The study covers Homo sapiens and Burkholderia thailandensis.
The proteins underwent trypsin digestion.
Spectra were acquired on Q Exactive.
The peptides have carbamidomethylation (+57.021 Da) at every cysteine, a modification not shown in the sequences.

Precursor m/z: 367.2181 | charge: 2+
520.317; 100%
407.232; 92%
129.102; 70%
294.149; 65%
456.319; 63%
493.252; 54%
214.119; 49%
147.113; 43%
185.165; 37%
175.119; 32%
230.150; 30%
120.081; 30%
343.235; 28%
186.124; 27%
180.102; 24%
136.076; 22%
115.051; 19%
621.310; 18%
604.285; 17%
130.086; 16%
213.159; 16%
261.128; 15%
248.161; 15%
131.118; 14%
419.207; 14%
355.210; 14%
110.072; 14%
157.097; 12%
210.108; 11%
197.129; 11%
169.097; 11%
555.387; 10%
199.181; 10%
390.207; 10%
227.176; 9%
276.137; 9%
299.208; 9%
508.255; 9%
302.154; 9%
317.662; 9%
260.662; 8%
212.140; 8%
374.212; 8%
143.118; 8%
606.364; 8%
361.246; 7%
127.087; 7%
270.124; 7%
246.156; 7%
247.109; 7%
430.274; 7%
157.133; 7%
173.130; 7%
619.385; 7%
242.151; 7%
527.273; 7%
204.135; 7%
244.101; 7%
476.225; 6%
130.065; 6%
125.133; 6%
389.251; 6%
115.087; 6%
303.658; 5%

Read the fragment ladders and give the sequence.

The uncharged mass of the precursor at m/z 367.2181 (2+) is 732.422 Da.

y series, read from the C-terminus, starting from water plus a proton (19.018):
y1 147.113: +128.095 = K
y2 294.149: +147.036 = M(+15.99)
y3 407.232: +113.083 = L/I
y4 520.317: +113.085 = L/I
y5 619.385: +99.068 = V
MH+ - last y ion: 114.04 = maybe N, or G + G

Here is the b series, read from the N-terminus and starting from a proton (1.007):
b 115.051: +114.044 = maybe N, or G + G
b 214.119: +99.068 = V

That gives <114.044>VLLM[Oxidation]K; these steps do not settle the rest. I and L are not distinguished.

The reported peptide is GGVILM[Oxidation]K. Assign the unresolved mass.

Gap 114.044 -> GG (114.043)
Calculated mass 732.420 Da; observed 732.422 Da.

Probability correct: 0.99
Labelled peaks: y(1) (147.113), y(2) (294.149), y(3) (407.232), y(4) (520.317), y(4)²⁺ (260.662), y(5) (619.385), b(2) (115.051), b(3) (214.119), y(1)-H2O (129.102), y(1)-NH3 (130.086), y(2)-CH4SO (230.150), y(2)-H2O (276.137), y(3)-CH4SO (343.235), y(3)-NH3 (390.207), y(4)-CH4SO (456.319), y(5)-CH4SO (555.387), a(3) (186.124), ILM[Oxidation] internal (374.212)